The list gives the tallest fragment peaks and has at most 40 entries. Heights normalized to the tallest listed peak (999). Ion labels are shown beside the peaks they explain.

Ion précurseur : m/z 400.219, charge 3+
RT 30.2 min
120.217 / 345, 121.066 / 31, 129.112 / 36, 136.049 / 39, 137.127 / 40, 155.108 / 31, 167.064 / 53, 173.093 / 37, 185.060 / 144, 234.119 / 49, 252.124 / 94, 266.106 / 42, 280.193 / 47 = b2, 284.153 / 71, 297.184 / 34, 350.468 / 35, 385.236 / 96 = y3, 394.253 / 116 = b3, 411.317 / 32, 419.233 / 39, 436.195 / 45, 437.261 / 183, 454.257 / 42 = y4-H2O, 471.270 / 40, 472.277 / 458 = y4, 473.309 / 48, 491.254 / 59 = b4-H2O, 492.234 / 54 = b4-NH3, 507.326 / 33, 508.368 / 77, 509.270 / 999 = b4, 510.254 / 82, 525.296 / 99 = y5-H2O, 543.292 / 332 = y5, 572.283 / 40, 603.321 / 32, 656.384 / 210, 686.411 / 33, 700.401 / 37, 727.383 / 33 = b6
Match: R[Label:13C(6)15N(4)]LNDFASTVR[Label:13C(6)15N(4)]
Est. probability: 99%
Modified residues: a heavy SILAC label on R1 and a heavy SILAC label on R10; Chemical formula: C38[13C]12H83N9[15N]8O16; Backbone bonds with an ion: 6 of 9; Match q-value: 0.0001; From protein: Cytochrome c oxidase subunit 5A, mitochondrial (COX5A, P20674); Protein's organism: Homo sapiens

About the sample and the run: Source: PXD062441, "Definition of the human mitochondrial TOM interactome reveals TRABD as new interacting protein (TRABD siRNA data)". The sample originates from Homo sapiens. Recorded for this sample: strain: HEK293 Flp-In T-REx; material: whole cell lysate; medium: SILAC DMEM high glucose with 10% dialyzed FBS; time: 72 h after siRNA transfection; silac mix: TRABD siRNA versus non-targeting siRNA. The proteins were cleaved with trypsin. The instrument in this experiment was Orbitrap Ascend; ions were fragmented by HCD.